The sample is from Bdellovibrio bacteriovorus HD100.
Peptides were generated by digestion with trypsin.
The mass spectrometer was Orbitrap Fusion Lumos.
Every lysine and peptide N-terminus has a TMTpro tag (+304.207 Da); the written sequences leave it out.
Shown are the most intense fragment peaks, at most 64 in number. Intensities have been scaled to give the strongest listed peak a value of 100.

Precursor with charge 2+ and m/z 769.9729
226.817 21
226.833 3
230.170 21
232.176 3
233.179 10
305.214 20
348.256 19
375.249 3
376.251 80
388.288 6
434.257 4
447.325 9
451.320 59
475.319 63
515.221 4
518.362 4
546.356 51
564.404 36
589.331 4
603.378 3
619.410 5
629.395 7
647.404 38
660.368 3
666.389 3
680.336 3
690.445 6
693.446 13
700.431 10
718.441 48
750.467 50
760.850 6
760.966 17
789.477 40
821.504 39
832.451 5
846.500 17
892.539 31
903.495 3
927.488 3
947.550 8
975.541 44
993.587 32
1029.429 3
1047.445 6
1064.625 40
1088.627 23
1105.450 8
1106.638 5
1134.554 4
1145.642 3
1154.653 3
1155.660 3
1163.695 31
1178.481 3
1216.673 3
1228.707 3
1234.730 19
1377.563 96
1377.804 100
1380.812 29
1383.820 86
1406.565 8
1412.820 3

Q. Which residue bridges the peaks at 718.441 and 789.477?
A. The observed gap, 71.036, agrees with the residue mass of alanine (A), 71.037.

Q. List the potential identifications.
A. AVATAAGELK, almost certain

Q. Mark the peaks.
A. 305.214 -> tag ion | 348.256 -> a(1) | 376.251 -> b(1) | 447.325 -> a(2) | 451.320 -> y(1) | 475.319 -> b(2) | 518.362 -> a(3) | 546.356 -> b(3) | 564.404 -> y(2) | 619.410 -> a(4) | 629.395 -> b(4)-H2O | 647.404 -> b(4) | 690.445 -> a(5) | 693.446 -> y(3) | 700.431 -> b(5)-H2O | 718.441 -> b(5) | 750.467 -> y(4) | 760.966 -> precursor-H2O 2+ | 789.477 -> b(6) | 821.504 -> y(5) | 846.500 -> b(7) | 892.539 -> y(6) | 947.550 -> a(8) | 975.541 -> b(8) | 993.587 -> y(7) | 1064.625 -> y(8) | 1088.627 -> b(9) | 1163.695 -> y(9)

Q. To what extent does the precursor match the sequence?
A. We calculate m/z 769.9735, so the error is -0.8 ppm.

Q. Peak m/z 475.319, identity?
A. The peak at m/z 475.319 comes from b(2), that is, the first 2 residues (AV), charge 1+.

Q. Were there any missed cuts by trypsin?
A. No missed cleavages.